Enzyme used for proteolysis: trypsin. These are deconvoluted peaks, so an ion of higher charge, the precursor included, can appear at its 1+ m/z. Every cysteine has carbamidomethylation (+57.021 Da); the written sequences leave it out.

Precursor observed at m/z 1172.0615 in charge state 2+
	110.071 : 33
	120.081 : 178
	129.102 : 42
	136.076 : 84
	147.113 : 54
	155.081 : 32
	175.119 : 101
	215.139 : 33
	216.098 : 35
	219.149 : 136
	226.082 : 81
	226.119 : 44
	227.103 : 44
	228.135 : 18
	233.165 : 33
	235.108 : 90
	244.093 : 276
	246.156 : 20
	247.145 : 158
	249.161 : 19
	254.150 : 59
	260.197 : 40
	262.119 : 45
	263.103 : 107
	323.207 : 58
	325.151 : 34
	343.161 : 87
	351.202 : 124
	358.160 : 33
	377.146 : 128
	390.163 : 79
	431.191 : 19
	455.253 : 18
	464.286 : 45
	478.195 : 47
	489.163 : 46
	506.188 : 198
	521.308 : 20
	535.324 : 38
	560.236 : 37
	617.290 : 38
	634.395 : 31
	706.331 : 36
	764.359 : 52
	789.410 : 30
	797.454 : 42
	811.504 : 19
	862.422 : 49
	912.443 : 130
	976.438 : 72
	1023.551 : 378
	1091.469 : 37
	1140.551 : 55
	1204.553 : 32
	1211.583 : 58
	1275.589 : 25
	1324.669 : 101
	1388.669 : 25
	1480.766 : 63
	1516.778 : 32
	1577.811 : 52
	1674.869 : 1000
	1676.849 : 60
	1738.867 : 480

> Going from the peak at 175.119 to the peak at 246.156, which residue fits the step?
Peak-to-peak difference 71.037; matches alanine (A), residue mass 71.037.

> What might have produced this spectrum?
DFNEVPPGVLALDCM[+15.9949]LYFAR
Confidence: 99%

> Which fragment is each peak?
175.12 y1+ | 246.16 y2+ | 976.44 y7+ | 1091.47 y8+ | 1204.55 y9+ | 1275.59 y10+ | 1388.67 y11+ | 1738.87 y15+ | 263.10 b2+ | 377.15 b3+ | 506.19 b4+ | 912.44 y7-CH4SO+ | 1140.55 y9-CH4SO+ | 1211.58 y10-CH4SO+ | 1324.67 y11-CH4SO+ | 1480.77 y13-CH4SO+ | 1577.81 y14-CH4SO+ | 1674.87 y15-CH4SO+ | 489.16 b4-NH3+ | 235.11 a2+ | 478.20 a4+ | 254.15 int. PGV | 325.15 int. NEV-H2O | 343.16 int. NEV | 351.20 int. VPPG | 464.29 int. PPGVL | 535.32 int. PPGVLA | 120.08 immonium F | 136.08 immonium Y

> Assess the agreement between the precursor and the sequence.
Compared with the calculated m/z (1172.0610), the error amounts to +0.4 ppm.